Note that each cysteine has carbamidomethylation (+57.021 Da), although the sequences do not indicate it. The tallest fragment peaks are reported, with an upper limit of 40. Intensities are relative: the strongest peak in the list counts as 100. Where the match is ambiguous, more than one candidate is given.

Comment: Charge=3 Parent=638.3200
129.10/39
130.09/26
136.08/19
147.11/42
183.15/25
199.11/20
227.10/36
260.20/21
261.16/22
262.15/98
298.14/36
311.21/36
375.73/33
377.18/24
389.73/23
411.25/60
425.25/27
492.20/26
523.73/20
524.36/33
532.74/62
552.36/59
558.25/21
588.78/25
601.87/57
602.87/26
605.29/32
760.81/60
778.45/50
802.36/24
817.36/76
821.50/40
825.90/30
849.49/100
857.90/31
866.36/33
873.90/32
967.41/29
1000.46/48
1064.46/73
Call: RKPGLPEAPTNM[Oxidation]LDDSR, probability 0.99
Molecular formula: C79H133N25O28S | Calculated monoisotopic mass: 1911.9473 Da | Precursor error: -4.7 ppm | Matched intensity: 57% | Cleavages seen: 9 of 16 | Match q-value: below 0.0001 | Observed mass: 1911.938 Da
Peak identities: 262.15 [y2]; 377.18 [y3]; 492.20 [y4]; 605.29 [y5]; 866.36 [y7]; 967.41 [y8]; 1064.46 [y9]; 532.74 [y9^2]; 552.36 [b5]; 778.45 [b7]; 389.73 [b7^2]; 849.49 [b8]; 425.25 [b8^2]; 802.36 [y7-CH4SO]; 1000.46 [y9-CH4SO]; 523.73 [y9-H2O^2]; 524.36 [a5]; 821.50 [a8]; 199.11 [internal-PT]; 227.10 [internal-PE]; 298.14 [internal-PEA]

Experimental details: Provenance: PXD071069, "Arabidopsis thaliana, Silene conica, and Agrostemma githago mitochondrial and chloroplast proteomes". Conditions of this sample: organism: Arabidopsis thaliana; strain: Col-0; material: purified chloroplasts from rosette leaves; time: about 9 weeks after sowing; medium: potting mix, short day (10 h light); extract: PreOmics iST lysis, S-trap tryptic digest. The peptides result from digestion with trypsin. Instrument: Q Exactive HF (fragmentation by HCD).